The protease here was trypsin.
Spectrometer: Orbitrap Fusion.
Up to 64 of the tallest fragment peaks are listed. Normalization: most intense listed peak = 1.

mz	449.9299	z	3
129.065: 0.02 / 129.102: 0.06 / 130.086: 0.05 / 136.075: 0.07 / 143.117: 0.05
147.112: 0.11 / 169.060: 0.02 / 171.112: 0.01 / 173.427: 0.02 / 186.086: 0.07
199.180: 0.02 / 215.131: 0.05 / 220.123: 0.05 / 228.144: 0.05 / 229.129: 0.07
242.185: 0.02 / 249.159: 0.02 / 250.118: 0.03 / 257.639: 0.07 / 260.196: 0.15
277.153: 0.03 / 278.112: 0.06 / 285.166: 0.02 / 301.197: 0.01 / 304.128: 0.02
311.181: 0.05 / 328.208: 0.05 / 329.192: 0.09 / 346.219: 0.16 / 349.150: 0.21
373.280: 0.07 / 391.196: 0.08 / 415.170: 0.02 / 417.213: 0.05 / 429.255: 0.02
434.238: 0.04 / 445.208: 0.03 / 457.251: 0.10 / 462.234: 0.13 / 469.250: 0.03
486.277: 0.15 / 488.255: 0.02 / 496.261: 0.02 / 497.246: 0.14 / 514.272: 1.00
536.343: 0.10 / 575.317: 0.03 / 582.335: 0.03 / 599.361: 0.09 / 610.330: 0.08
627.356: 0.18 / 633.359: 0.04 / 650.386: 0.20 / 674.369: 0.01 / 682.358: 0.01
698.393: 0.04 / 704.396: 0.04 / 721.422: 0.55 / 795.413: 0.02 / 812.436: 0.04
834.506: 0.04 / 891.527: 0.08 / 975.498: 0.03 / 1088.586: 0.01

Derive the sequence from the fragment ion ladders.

The 3+ precursor ion, m/z 449.9299, has neutral mass 1346.768 Da.

y series | from C-terminus | start H2O + H+ (19.018):
y1 147.112: +128.094 = K
y2 260.196: +113.084 = L/I
y3 373.280: +113.084 = L/I
y4 536.343: +163.063 = Y
y5 650.386: +114.043 = N
y6 721.422: +71.036 = A
y7 834.506: +113.084 = L/I
y8 891.527: +57.021 = G
Remaining mass between the last y ion and MH+: 456.25 = a gap that this step does not resolve

b ladder as read from the N-terminus, with a proton (1.007) as the base:
b2 228.144: +227.137 = a gap consistent with A + R, or L/I + N, or Q + V
b3 329.192: +101.048 = T
b4 457.251: +128.059 = Q
b5 514.272: +57.021 = G
b6 627.356: +113.084 = L/I
b7 698.393: +71.037 = A
b8 812.436: +114.043 = N
b9 975.498: +163.062 = Y
b10 1088.586: +113.088 = L/I
From the last b ion up to MH+ less water: 241.18 = a gap consistent with K + L/I

That gives [227.137]TQGLANYLLK; these steps do not settle the rest. L = Leu or Ile.

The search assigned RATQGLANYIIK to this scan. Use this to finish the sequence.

Gap 227.137 -> RA (227.138)
Peptide mass: 1346.767 Da (calculated).

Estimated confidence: almost certain
Fragment annotation: 129.102: y_1-H2O+ | 130.086: y_1-NH3+ | 136.075: imm Y | 143.117: internal GL-CO | 147.112: y_1+ | 171.112: internal GL | 186.086: internal QG | 220.123: b_4-H2O++ | 228.144: b_2+ | 229.129: b_4++ | 242.185: y_2-H2O+ | 249.159: internal YI-CO | 250.118: internal NY-CO | 257.639: b_5++ | 260.196: y_2+ | 277.153: internal YI | 278.112: internal NY | 301.197: a_3+ | 311.181: b_3-H2O+ | 329.192: b_3+ | 349.150: internal ANY | 373.280: y_3+ | 391.196: internal NYI | 429.255: a_4+ | 457.251: b_4+ | 462.234: internal LANY | 486.277: a_5+ | 488.255: b_9++ | 496.261: b_5-H2O+ | 497.246: b_5-NH3+ | 514.272: b_5+ | 536.343: y_4+ | 599.361: a_6+ | 610.330: b_6-NH3+ | 627.356: b_6+ | 633.359: y_5-NH3+ | 650.386: y_5+ | 698.393: b_7+ | 704.396: y_6-NH3+ | 721.422: y_6+ | 795.413: b_8-NH3+ | 812.436: b_8+ | 834.506: y_7+ | 891.527: y_8+ | 975.498: b_9+ | 1088.586: b_10+